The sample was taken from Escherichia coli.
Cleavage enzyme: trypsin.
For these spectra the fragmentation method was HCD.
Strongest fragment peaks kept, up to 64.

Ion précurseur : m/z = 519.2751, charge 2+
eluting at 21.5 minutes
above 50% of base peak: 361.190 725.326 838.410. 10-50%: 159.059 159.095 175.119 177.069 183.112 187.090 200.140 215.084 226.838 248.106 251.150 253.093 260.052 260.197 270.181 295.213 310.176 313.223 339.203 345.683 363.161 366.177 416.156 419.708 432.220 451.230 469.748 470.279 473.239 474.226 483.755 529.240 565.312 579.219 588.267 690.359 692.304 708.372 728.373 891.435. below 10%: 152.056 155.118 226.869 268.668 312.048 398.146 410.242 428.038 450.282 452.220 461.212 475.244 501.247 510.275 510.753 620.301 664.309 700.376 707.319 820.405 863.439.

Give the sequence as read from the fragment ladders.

Precursor at m/z 519.2751 and 2+, hence neutral mass 1036.536 Da.

Stepping through the y ions from the C-terminus, beginning from water plus a proton (19.018):
y2 310.176: +291.158 = a gap consistent with K + Y
y3 473.239: +163.063 = Y
y4 588.267: +115.028 = D
y5 725.326: +137.059 = H
y6 838.410: +113.084 = L/I
Subtract the last y ion from the whole peptide (MH+): 199.13 = a gap consistent with A + K

b series, read from the N-terminus, beginning at a proton (1.007):
b2 200.140: +199.133 = a gap consistent with A + K
b3 313.223: +113.083 = L/I
b4 450.282: +137.059 = H
b5 565.312: +115.030 = D
b6 728.373: +163.061 = Y
b7 891.435: +163.062 = Y
Subtract the last b ion from the whole peptide (MH+, less water): 128.10 = K

Reading, N- to C-terminus: <gap 199.133>LHDYYK (unresolved stretches are given as masses). Any L could be I.

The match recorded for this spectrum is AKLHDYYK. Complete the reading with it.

199.133: AK, 199.132 by calculation
Calculated mass 1036.534 Da; observed 1036.536 Da.

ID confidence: confident, 99%
Explained peaks: b2-NH3 (183.112) | b2 (200.140) | int LH (251.150) | int HD (253.093) | b3-H2O (295.213) | y2 (310.176) | b3 (313.223) | int LHD (366.177) | int HDY (416.156) | y6^2+ (419.708) | b4 (450.282) | y3 (473.239) | y7-NH3^2+ (475.244) | y7^2+ (483.755) | int LHDY (529.240) | b5 (565.312) | int HDYY (579.219) | y4 (588.267) | a6 (700.376) | y5-H2O (707.319) | y5 (725.326) | b6 (728.373) | y6-H2O (820.405) | y6 (838.410) | a7 (863.439) | b7 (891.435)